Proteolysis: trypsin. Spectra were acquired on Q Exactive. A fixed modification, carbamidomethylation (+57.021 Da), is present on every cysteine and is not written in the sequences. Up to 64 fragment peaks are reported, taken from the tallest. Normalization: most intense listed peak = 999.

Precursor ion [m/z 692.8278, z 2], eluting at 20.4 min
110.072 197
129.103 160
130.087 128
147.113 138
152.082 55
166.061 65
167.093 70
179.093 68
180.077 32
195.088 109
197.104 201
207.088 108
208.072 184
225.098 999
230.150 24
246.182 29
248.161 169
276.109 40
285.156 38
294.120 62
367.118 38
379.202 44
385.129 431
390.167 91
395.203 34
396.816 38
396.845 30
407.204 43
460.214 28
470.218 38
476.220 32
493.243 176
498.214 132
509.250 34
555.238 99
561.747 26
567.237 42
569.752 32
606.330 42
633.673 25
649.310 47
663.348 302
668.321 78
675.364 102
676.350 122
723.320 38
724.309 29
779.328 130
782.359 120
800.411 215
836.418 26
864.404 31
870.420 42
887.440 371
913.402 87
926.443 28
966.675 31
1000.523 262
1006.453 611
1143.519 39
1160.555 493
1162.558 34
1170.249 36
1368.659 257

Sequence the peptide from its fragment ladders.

The neutral mass of the precursor (m/z 692.8278, 2+) is 1383.641 Da.

Beginning at water plus a proton (19.018), read the y ions from the C-terminus:
y1 147.113: +128.095 = K
y2 248.161: +101.048 = T
y3 379.202: +131.041 = M
y4 493.243: +114.041 = N
y5 606.330: +113.087 = L/I
y6 663.348: +57.018 = G
y7 800.411: +137.063 = H
y8 887.440: +87.029 = S
y9 1000.523: +113.083 = L/I
y10 1160.555: +160.032 = C(+57.02)
End of the y ladder to MH+: 224.09 = a gap that fits H + S (order open)

Start at 1.007 (a proton) and follow the b series from the N-terminus:
b2 225.098: +224.091 = a gap that fits H + S (order open)
b3 385.129: +160.031 = C(+57.02)
b4 498.214: +113.085 = L/I
b 779.328: +281.114 = an unassigned stretch
b 1006.453: +227.125 = a gap that fits A + R, or L/I + N, or Q + V (order open)
From the end of the b ladder to the whole peptide (MH+, less water): 360.18 = an unassigned stretch

Putting the steps together: {224.091}CLSHGLNMTK. This is not a full sequence. Read L as L or I.

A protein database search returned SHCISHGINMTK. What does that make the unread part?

SH weighs 224.091, for the gap of 224.091.
The peptide's calculated mass is 1383.639 Da.

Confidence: high
Fragment annotation:
imm. H: 110.072
y1-H2O+: 129.103
y1-NH3+: 130.087
y1+: 147.113
int. HG-CO: 167.093
int. HG: 195.088
a2+: 197.104
b2-H2O+: 207.088
b2+: 225.098
y2-H2O+: 230.150
y2+: 248.161
int. GIN: 285.156
b3-H2O+: 367.118
y3+: 379.202
b3+: 385.129
b7++: 390.167
int. ISHG: 395.203
a4+: 470.218
y4-NH3+: 476.220
y4+: 493.243
b4+: 498.214
b5-H2O+: 567.237
y5+: 606.330
y11++: 649.310
y6+: 663.348
b7+: 779.328
y7+: 800.411
y8-NH3+: 870.420
y8+: 887.440
y9+: 1000.523
b9+: 1006.453
y10-NH3+: 1143.519
y10+: 1160.555